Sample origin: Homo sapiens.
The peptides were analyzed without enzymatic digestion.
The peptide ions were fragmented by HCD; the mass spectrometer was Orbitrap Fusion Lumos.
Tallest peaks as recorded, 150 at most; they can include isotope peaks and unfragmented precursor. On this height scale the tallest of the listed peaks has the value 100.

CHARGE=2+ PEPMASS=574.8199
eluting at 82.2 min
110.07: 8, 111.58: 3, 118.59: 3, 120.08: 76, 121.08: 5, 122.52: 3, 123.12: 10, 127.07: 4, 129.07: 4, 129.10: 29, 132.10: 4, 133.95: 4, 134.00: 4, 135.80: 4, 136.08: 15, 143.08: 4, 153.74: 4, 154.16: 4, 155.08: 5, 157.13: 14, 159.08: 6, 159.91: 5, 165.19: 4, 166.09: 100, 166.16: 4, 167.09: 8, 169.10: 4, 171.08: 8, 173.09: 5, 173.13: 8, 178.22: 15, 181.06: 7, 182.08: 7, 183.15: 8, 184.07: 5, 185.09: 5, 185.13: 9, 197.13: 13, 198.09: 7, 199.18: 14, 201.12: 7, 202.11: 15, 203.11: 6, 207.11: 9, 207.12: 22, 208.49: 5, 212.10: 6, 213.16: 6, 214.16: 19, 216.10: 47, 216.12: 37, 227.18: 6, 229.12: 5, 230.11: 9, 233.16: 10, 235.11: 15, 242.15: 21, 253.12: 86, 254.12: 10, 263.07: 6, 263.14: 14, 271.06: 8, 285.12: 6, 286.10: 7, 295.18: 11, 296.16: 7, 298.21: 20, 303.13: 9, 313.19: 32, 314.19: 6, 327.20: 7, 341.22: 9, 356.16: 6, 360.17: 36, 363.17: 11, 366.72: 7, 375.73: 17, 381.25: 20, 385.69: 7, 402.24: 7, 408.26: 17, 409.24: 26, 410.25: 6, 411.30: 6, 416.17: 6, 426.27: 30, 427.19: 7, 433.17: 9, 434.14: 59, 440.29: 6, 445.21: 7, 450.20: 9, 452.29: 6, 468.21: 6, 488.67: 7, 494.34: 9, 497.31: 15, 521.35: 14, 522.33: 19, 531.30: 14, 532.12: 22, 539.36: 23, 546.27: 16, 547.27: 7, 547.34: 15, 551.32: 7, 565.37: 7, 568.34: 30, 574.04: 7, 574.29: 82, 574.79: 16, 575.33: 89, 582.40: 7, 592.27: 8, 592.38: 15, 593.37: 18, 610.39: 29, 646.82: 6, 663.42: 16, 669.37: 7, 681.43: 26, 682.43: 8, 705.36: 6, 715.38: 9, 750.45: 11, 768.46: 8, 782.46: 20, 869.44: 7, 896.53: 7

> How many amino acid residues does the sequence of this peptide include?
It has 11 residues.

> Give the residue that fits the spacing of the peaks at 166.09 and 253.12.
Gap of 87.03 observed, consistent with residue mass 87.03 for serine (S).

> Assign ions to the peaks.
{"166.09": "y1 +F", "253.12": "y2 +S", "468.21": "y4 +SQ", "242.15": "b2 +QL", "313.19": "b3 +A", "426.27": "b4 +L", "539.36": "b5 +I", "610.39": "b6 +A", "681.43": "b7 +A", "768.46": "b8 +S", "896.53": "b9 +Q", "235.11": "y2-H2O", "363.17": "y3-H2O", "450.20": "y4-H2O", "592.27": "y6-H2O", "705.36": "y7-H2O", "295.18": "b3-H2O", "296.16": "b3-NH3", "408.26": "b4-H2O", "409.24": "b4-NH3", "521.35": "b5-H2O", "522.33": "b5-NH3", "592.38": "b6-H2O", "593.37": "b6-NH3", "663.42": "b7-H2O", "750.45": "b8-H2O", "214.16": "a2", "582.40": "a6", "143.08": "int. AA", "157.13": "int. LA-CO", "159.08": "int. AS", "185.13": "int. LA", "198.09": "int. SQ-H2O", "199.18": "int. LI-CO", "212.10": "int. AAS-H2O", "216.10": "int. SQ", "227.18": "int. LI", "230.11": "int. AAS", "285.12": "int. SQS-H2O", "298.21": "int. LAL", "303.13": "int. SQS", "411.30": "int. LALI", "120.08": "F immonium", "121.08": "F immonium iso1", "167.09": "y1 iso1", "254.12": "y2 iso1", "314.19": "b3 iso1", "410.25": "b4-NH3 iso1", "682.43": "b7 iso1"}

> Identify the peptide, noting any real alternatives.
QLALIAASQSF (0.99)

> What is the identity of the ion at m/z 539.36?
The m/z 539.36 peak is b5, meaning the first 5 residues (QLALI), charge 1+.

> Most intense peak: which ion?
The peak at m/z 166.09 is assigned to y1, which represents the last residue (F), charge 1+.